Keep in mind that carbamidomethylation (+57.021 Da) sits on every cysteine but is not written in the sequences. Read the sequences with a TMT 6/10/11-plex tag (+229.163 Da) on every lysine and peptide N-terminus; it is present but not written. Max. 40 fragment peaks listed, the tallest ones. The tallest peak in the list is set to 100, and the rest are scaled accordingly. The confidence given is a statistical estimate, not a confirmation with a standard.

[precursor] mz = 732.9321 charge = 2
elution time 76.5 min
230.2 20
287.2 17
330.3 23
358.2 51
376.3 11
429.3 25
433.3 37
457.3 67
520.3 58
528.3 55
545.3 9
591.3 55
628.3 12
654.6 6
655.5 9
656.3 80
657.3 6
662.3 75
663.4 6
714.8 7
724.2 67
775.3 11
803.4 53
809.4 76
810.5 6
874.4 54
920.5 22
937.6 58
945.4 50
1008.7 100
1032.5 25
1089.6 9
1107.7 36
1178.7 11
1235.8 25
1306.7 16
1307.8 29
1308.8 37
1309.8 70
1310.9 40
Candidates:
1. GAVAQFAASGK, 99%
Modified residues: only the fixed ones
Monoisotopic mass: 1463.8502 Da
Intensity explained: 81%
Backbone bonds with an ion: 10 of 10
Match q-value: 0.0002
Order taken from the database: none
Fragment matches:
ion	m/z
b1	287.2
a2	330.3
b2	358.2
y1	376.3
a3	429.3
y2	433.3
b3	457.3
y3	520.3
b4	528.3
y9-H2O²⁺	545.3
y4	591.3
a5	628.3
b5	656.3
b5 13C	657.3
y5	662.3
y5 13C	663.4
precursor-H2O²⁺	724.2
b6	803.4
y6	809.4
y6 13C	810.5
b7	874.4
y7-NH3	920.5
y7	937.6
b8	945.4
y8	1008.7
b9	1032.5
b10 or y9-H2O	1089.6
y9	1107.7
y10	1178.7

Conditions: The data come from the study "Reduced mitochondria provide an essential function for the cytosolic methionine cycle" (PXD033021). Sample source (organism): Paratrimastix pyriformis. Experimental condition: material: cells; tmt channels: differential centrifugation subcellular fractions (LOPIT). enzyme=trypsin. Run on Orbitrap Fusion, fragmented with CID. MS2 resolution: low (0.5 m/z tolerance).